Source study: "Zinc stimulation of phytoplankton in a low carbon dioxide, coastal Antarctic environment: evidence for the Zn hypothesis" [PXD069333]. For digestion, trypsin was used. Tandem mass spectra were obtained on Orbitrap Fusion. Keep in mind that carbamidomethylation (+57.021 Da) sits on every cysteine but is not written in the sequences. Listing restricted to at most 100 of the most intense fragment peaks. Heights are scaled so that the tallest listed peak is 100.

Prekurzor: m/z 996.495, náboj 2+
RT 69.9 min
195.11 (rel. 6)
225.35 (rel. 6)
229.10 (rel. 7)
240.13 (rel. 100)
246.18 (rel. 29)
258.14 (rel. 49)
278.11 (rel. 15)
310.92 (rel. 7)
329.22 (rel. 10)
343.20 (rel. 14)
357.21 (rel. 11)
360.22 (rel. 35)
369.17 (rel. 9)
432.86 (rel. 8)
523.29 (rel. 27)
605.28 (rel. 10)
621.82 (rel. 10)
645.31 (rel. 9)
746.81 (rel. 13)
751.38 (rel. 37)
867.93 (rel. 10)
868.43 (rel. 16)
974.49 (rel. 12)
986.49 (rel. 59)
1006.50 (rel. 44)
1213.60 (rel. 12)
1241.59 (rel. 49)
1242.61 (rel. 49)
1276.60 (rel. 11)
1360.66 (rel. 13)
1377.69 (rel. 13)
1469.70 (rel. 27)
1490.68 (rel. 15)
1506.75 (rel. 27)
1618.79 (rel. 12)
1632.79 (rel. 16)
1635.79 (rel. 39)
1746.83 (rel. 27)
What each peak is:
y2	246.18
y3	360.22
y4	523.29
y6	751.38
y9	1006.50
y12	1377.69
y13	1506.75
y14	1635.79
y15^2+	867.93
b3	258.14
b4	357.21
b9	986.49
b12	1241.59
b14	1469.70
b15	1632.79
b16	1746.83
y3-NH3	343.20
y12-NH3	1360.66
b3-H2O	240.13
a4	329.22
PM internal	229.10
YN internal	278.11
PMYNV internal	605.28
y15^2+ M+1	868.43
Peptide: GTVVEETNRPGTPMYNVK
ID confidence: secure, 99%
Formula: C85H138N24O29S
Monoisotopic mass: 1990.9782 Da
Observed mass: 1990.975 Da
Stretches of unproven order: G1-V3, T7-R9, P10-T12, P13-M14, V17-K18